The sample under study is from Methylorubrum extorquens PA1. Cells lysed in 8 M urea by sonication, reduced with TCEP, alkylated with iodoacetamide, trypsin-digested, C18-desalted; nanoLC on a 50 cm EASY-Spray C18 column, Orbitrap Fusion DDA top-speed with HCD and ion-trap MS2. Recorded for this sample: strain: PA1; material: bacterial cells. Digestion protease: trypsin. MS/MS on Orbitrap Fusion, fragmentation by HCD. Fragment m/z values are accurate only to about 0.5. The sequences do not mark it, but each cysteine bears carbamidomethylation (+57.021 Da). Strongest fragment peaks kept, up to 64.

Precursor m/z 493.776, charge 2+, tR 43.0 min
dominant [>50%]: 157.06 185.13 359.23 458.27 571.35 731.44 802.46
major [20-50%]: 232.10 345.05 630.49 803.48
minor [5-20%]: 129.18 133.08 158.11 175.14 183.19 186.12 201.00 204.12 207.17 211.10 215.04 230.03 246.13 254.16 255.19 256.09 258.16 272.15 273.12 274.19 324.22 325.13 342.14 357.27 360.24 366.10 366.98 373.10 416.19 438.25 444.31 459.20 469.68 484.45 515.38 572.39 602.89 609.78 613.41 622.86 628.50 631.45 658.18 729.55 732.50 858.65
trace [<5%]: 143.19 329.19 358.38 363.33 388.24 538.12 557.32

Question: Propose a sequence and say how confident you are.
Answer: ALACLVSPR
Assignment confidence: 0.99

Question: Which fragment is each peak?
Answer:
* 157.06 = a2 or y1-H2O
* 175.14 = y1
* 185.13 = b2
* 254.16 = y2-H2O
* 256.09 = b3
* 272.15 = y2
* 342.14 = y3-NH3
* 359.23 = y3
* 360.24 = y3 isotope
* 366.10 = y6^2+
* 388.24 = a4
* 416.19 = b4
* 458.27 = y4
* 459.20 = y4 isotope
* 571.35 = y5
* 572.39 = y5 isotope
* 731.44 = y6
* 732.50 = y6 isotope
* 802.46 = y7
* 803.48 = y7 isotope